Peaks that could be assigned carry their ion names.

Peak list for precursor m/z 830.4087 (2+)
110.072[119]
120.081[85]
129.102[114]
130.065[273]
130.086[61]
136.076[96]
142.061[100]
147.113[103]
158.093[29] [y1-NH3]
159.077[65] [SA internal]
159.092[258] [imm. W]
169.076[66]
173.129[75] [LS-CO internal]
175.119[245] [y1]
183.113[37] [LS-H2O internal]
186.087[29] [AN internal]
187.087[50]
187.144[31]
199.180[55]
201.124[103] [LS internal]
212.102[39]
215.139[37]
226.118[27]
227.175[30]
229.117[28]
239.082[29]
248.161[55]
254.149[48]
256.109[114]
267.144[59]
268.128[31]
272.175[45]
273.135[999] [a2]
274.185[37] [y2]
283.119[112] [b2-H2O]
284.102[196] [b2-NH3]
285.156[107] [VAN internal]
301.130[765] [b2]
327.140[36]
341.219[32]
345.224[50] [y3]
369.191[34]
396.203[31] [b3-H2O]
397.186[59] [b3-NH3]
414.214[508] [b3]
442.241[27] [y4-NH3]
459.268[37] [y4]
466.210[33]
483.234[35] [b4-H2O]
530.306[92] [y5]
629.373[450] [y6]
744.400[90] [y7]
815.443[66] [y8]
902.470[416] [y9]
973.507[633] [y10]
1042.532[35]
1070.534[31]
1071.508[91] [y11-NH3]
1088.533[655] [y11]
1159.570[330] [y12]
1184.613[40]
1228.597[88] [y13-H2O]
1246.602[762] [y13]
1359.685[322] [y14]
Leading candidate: NWLSAN(+0.98)ASADVANAVR (prob. 99%)
PTMs: deamidation on N6 | Chemical formula: C70H110N22O25 | Theoretical neutral mass: 1658.8012 Da | Error: +1.0 ppm | Matched intensity: 80% | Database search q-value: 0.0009 | From protein: Triosephosphate isomerase (LOC118263360, A0A2H1VCN8) | Precursor neutral mass: 1658.803 Da | Residues whose order the peaks leave open: N1-W2

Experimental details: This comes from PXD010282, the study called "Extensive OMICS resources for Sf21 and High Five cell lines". Organisms in this study: Spodoptera frugiperda and Trichoplusia ni. Experimental condition: strain: Sf21; material: cells; extract: tryptic peptides, high pH reversed-phase prefractionated; method: MaxQuant Andromeda peak list, HCD FTMS. Protease for the digest: trypsin. Fragment peaks have been charge-reduced to 1+ wherever their charge could be determined.